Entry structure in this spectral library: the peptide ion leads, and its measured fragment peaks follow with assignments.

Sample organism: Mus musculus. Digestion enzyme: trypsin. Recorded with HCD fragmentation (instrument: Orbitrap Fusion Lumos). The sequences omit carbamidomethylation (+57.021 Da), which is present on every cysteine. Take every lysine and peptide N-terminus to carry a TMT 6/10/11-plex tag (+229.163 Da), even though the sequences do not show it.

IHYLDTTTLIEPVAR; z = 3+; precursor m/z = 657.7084
120.081	3	?
136.076	48	immonium Y
158.092	3	y1-NH3+
167.082	3	?
169.134	7	internal-PV-CO
175.119	14	y1+
178.202	9	?
185.092	5	?
187.144	6	internal-TL-CO
197.129	6	internal-PV
199.180	3	?
215.139	6	internal-TL
226.663	7	?
229.129	6	y2-NH3+
230.170	14	cleaved tag
240.660	9	b2++
243.134	3	internal-IE
246.156	4	y2+
249.160	4	?
268.166	4	internal-PVA
280.166	3	?
282.109	3	?
308.195	5	?
315.260	9	a1+
322.192	23	b3++
343.255	25	b1+
364.737	7	?
376.276	3	?
378.734	9	b4++
382.245	3	?
425.251	16	y4-NH3+
436.248	56	b5++
442.278	67	y4+
452.319	10	a2+
472.775	3	?
477.767	15	b6-H2O++
480.314	100	b2+
486.772	10	b6++
506.277	5	?
519.285	20	?
528.291	8	b7-H2O++
529.241	4	internal-HYLD
553.310	7	y5-H2O+
556.801	5	?
560.804	5	?
569.809	19	?
571.320	31	y5+
578.814	5	b8-H2O++
615.382	9	a3+
643.377	43	b3+
684.404	60	y6+
728.466	3	a4+
756.461	19	b4+
797.488	36	y7+
854.509	3	?
871.487	29	b5+
898.536	38	y8+
954.525	5	b6-H2O+
972.535	5	b6+
999.583	17	y9+
1055.573	3	b7-H2O+
1100.630	11	y10+
1156.620	4	b8-H2O+
1215.658	16	y11+
Conf.: very strong, 99%

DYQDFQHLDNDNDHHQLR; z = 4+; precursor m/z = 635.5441
120.081	33	immonium F
136.076	5	immonium Y
175.119	18	y1+
178.204	7	?
221.103	6	?
223.155	11	internal-HL-CO
230.170	9	cleaved tag
235.108	5	?
249.098	9	?
251.150	9	internal-HL
266.125	5	internal-QH
275.125	4	internal-HH
277.164	9	y4++
288.203	11	y2+
345.197	15	b1+
345.694	13	y5++
348.167	4	?
376.276	9	?
398.251	4	y3-H2O+
399.235	3	y3-NH3+
416.262	27	y3+
473.329	5	?
480.266	5	a2+
505.569	4	?
508.261	19	b2+
525.287	14	?
536.294	5	y4-NH3+
553.321	56	y4+
575.265	4	?
582.270	6	b7++
603.875	19	?
608.325	4	a3+
623.766	4	y10-NH3++
632.277	5	y10++
632.779	7	y10++ M+1
680.312	4	y11-NH3++
688.819	7	y11++
690.380	26	y5+
696.325	4	b9++
734.320	5	b4-NH3+
748.841	4	y12-NH3++
751.346	100	b4+
757.348	5	y12++
757.849	9	y12++ M+1
805.406	4	y6+
824.317	8	?
870.420	8	a5+
898.414	26	b5+
915.441	7	?
917.382	5	?
919.449	7	y7+
925.897	7	?
998.478	10	a6+
1026.473	37	b6+
1112.638	5	?
1113.636	8	?
1116.646	6	?
1148.519	5	y9+
1149.520	5	y9+ M+1
1246.526	4	y10-NH3+
1263.545	7	y10+
1264.550	7	y10+ M+1
1376.628	4	y11+
1377.631	5	y11+ M+1
Conf.: very strong, 99%

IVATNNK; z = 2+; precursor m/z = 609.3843
173.149	5	?
176.160	3	?
178.200	6	?
178.207	2	?
186.153	3	?
188.160	4	?
229.167	2	?
230.170	100	cleaved tag
313.244	2	?
315.259	29	a1+
330.270	2	?
342.270	2	?
343.254	49	b1+
376.276	12	y1+
414.328	6	a2+
442.323	31	b2+
471.603	3	?
471.938	2	?
473.293	2	y2-NH3+
485.365	2	a3+
490.319	12	y2+
513.360	21	b3+
547.283	2	?
551.291	1	?
570.309	2	?
570.381	2	?
586.413	2	a4+
586.874	2	?
587.335	3	y3-NH3+
587.372	3	?
596.398	1	b4-H2O+
600.379	4	parent-H2O++
600.872	11	parent-NH3++
604.362	18	y3+
614.407	11	b4+
688.384	2	y4-NH3+
700.456	2	a5+
705.409	27	y4+
710.439	2	b5-H2O+
717.390	2	?
720.399	2	?
728.451	8	b5+
745.478	1	?
758.436	2	y5-H2O+
759.420	4	y5-NH3+
776.446	40	y5+
814.499	2	a6+
830.487	1	?
842.493	7	b6+
843.477	7	?
857.502	2	y6-H2O+
858.488	5	y6-NH3+
860.503	10	?
875.515	53	y6+
970.587	1	?
971.573	2	?
988.599	15	?
1017.624	2	?
1041.627	2	?
1042.611	8	?
1045.622	8	?
1059.636	35	?
1062.646	34	?
1063.643	37	?
Conf.: very strong, 99%

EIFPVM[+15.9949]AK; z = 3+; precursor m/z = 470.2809
120.081	20	immonium F
169.134	6	internal-PV-CO
178.202	2	?
191.085	1	?
197.128	2	internal-PV
230.170	13	cleaved tag
265.679	5	?
331.218	5	a1+
344.164	1	internal-PVM[+15.9949]
359.213	30	b1+
376.276	19	y1+
429.302	1	y2-H2O+
444.302	13	a2+
447.313	29	y2+
457.297	6	?
472.297	65	b2+
503.327	6	?
530.350	42	y3-CH4SO+
575.375	2	?
579.325	1	?
591.370	16	a3+
594.348	13	y3+
618.362	1	?
619.365	100	b3+
629.418	7	y4-CH4SO+
693.416	1	y4+
716.418	5	b4+
726.471	2	y5-CH4SO+
787.491	3	a5+
815.485	6	b5+
Conf.: very strong, 99%